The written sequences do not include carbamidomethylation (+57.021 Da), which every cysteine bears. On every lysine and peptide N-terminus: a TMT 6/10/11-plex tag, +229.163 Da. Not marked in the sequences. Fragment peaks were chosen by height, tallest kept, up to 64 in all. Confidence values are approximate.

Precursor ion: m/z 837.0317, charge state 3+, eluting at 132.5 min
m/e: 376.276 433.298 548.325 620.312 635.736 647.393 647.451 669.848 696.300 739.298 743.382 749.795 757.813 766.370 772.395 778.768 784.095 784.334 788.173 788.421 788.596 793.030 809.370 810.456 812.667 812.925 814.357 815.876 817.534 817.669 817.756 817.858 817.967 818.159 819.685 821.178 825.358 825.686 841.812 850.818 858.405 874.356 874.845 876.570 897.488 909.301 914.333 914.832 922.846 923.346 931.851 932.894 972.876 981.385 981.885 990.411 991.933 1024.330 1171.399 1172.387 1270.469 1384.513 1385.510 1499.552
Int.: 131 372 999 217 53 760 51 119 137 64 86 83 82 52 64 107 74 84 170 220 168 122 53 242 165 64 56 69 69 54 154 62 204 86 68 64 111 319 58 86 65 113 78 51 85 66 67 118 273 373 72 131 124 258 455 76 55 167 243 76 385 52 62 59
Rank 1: S[Phospho]MS[Phospho]VDDFVNNNSYVDGK (0.99)
Modified residues: phosphorylation on S1 and phosphorylation on S3
Molecular formula: C95[13C]8H161N23[15N]2O41P2S
Calculated mass: 2508.0687 Da
Matched intensity: 43%
Protein match: Inner membrane complex protein 1f, putative (PF3D7_1351700, A0A5K1K988)
Residues: 886-902
Explained peaks:
y(1)	376.276
y(2)	433.298
y(3)	548.325
y(9) 2+	620.312
y(4)	647.393
y(10) 2+	669.848
b(4)-H3PO4	696.300
y(11) 2+	743.382
y(5)	810.456
y(13) 2+	858.405
y(6)	897.488
b(5)	909.301
b(6)	1024.330
b(7)	1171.399
b(8)	1270.469
b(9)	1384.513
b(9) iso1	1385.510

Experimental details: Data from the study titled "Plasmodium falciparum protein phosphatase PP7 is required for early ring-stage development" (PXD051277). Sample: Plasmodium falciparum 3D7. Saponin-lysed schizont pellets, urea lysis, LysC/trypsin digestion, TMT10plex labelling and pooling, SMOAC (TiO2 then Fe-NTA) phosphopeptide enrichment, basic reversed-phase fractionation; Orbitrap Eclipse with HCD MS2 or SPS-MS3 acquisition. Experimental condition: strain: 3D7 DiCre PP7-HA:loxP; material: schizonts (saponin-lysed parasite pellet); medium: RPMI 1640 with Albumax II in human erythrocytes; extract: SMOAC phosphopeptide enrichment, basic reversed-phase fractionation; tmt channels: vehicle (DMSO) vs rapamycin-induced PP7 disruption, 5 each; fraction: fraction 4. The protease used was trypsin. Acquisition: CID on Orbitrap Eclipse.